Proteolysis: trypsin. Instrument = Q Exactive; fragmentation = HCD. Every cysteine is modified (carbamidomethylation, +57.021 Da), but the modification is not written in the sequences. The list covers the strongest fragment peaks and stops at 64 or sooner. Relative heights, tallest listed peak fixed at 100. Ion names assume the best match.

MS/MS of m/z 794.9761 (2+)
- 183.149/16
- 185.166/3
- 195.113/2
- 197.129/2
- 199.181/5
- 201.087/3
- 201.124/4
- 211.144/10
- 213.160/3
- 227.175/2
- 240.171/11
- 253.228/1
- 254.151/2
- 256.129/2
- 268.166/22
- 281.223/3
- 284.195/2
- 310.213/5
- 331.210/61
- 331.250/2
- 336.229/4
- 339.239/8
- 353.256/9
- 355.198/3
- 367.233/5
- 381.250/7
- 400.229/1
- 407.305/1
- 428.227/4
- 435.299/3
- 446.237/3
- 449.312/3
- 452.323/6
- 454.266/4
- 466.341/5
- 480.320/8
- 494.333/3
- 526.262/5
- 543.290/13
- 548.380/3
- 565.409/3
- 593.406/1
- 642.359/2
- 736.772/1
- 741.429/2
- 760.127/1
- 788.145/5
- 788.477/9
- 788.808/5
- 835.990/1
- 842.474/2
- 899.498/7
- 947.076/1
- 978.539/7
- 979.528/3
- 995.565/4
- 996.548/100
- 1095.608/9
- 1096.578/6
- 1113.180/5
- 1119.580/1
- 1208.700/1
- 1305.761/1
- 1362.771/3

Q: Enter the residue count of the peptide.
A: A total of 16 residues.

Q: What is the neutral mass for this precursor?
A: In daltons, 1587.938, from (m/z − 1.00728) × 2.

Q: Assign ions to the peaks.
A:
m/z 331.210: y3
m/z 446.237: y4
m/z 543.290: y5
m/z 642.359: y6
m/z 741.429: y7
m/z 842.474: y8
m/z 899.498: y9
m/z 996.548: y10
m/z 1095.608: y11
m/z 1208.700: y12
m/z 1305.761: y13
m/z 1362.771: y14
m/z 227.175: b2
m/z 284.195: b3
m/z 381.250: b4
m/z 494.333: b5
m/z 593.406: b6
m/z 428.227: y4-H2O
m/z 526.262: y5-NH3
m/z 978.539: y10-H2O
m/z 979.528: y10-NH3
m/z 199.181: a2
m/z 353.256: a4
m/z 466.341: a5
m/z 565.409: a6
m/z 183.149: int PI-CO
m/z 185.166: int IV-CO
m/z 197.129: int VP
m/z 201.124: int TV
m/z 211.144: int PI
m/z 213.160: int IV
m/z 254.151: int VPG
m/z 256.129: int PGT
m/z 268.166: int LGP
m/z 310.213: int PIV
m/z 355.198: int VPGT
m/z 367.233: int GPIV
m/z 454.266: int PGTVV

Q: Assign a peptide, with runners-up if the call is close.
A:
- LLGPIVPGTVVPN[Deamidated]GVR | confident

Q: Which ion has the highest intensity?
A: m/z 996.548 is identified as y10, representing the last 10 residues (PGTVVPNGVR), charge 1+.

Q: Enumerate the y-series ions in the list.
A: y3, y4, y5, y6, y7, y8, y9, y10, y11, y12, y13 and y14.